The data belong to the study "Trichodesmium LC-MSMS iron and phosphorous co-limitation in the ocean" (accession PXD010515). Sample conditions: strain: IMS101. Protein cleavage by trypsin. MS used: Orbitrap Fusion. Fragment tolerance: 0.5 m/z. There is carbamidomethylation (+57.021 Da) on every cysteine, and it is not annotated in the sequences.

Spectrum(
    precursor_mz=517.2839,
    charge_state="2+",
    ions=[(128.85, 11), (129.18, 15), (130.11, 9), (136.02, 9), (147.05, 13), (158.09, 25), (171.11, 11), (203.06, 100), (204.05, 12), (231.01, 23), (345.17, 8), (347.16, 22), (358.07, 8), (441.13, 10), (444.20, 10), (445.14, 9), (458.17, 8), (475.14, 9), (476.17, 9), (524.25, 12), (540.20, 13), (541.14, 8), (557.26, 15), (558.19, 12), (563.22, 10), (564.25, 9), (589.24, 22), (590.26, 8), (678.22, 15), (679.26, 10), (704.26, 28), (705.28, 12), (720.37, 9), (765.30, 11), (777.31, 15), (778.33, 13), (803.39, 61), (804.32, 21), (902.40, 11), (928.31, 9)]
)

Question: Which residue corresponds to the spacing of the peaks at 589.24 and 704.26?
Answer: The residue mass of aspartate (D) is 115.03, which matches the gap of 115.02.

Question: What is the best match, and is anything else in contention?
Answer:
1) MVVDIETVK 99%

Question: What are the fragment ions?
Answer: [(203.06, "a2"), (803.39, "y7"), (704.26, "y6"), (231.01, "b2"), (589.24, "y5"), (347.16, "y3"), (804.32, "y7 iso1"), (540.20, "b5-H2O"), (147.05, "y1"), (705.28, "y6 iso1"), (902.40, "y8"), (476.17, "y4"), (590.26, "y5 iso1"), (458.17, "y4-H2O")]